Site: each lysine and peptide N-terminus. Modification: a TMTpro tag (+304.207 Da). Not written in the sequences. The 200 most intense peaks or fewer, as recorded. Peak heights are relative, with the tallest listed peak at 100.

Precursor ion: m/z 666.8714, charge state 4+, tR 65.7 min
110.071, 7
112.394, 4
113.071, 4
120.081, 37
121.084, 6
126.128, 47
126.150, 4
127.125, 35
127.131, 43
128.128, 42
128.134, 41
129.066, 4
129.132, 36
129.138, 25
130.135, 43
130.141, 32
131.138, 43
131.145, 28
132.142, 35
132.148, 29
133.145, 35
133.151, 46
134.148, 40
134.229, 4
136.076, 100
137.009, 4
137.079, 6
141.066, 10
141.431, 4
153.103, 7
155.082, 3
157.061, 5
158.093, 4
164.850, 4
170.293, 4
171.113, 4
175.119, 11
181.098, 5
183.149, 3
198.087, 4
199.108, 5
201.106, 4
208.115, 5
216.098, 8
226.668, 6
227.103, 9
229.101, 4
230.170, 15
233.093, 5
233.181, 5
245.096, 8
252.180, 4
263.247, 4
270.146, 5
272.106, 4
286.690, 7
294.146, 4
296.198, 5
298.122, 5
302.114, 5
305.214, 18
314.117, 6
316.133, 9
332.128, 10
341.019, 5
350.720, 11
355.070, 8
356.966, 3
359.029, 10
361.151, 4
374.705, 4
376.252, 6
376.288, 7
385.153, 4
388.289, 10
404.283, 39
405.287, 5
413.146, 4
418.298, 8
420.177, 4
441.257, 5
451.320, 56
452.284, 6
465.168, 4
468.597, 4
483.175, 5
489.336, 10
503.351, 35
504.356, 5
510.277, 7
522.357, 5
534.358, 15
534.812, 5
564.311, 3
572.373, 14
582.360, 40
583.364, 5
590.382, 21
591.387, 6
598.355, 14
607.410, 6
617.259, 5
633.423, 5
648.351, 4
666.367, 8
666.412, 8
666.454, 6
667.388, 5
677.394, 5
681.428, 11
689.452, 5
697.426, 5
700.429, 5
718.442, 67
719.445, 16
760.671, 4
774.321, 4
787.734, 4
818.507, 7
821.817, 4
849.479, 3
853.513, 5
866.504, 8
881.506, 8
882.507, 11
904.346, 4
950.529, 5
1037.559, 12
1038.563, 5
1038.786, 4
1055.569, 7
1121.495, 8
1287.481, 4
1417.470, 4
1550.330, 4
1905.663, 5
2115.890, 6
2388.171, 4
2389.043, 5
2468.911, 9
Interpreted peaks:
mz,ion
126.13,reporter
127.13,reporter
127.13,reporter
128.13,reporter
128.13,reporter
129.13,reporter
129.14,reporter
130.14,reporter
130.14,reporter
131.14,reporter
131.15,reporter
132.14,reporter
132.15,reporter
133.15,reporter
133.15,reporter
134.15,reporter
136.08,immonium Y
137.08,immonium Y iso1
171.11,int AV
198.09,int SQ-H2O
216.10,int SQ
245.10,int PM[+15.9949]
305.21,intact tag
314.12,int SPM[+15.9949]-H2O
332.13,int SPM[+15.9949]
376.29,a_1+
404.28,b_1+
405.29,b_1+ iso1
451.32,y_1+
503.35,b_2+
504.36,b_2+ iso1
572.37,b_3-H2O+
582.36,y_2+
583.36,y_2+ iso1
590.38,b_3+
591.39,b_3+ iso1
681.43,y_3+
700.43,b_4-H2O+
718.44,b_4+
719.45,b_4+ iso1
849.48,y_5-NH3+
853.51,a_5+
866.50,y_5+
881.51,b_5+
950.53,b_6-H2O+
1037.56,b_7-H2O+
1038.56,b_7-H2O+ iso1
1055.57,b_7+
Match: VVSQYSSLLSPM[+15.9949]SVNAVMK - weak or VVSQYSSLLSPMSVNAVM[+15.9949]K - weak
Taxon: Homo sapiens
Observed mass: 2663.456 Da

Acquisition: Origin (species): Homo sapiens. Protease used: trypsin. Precursors were fragmented using HCD; instrument: Orbitrap Exploris 480.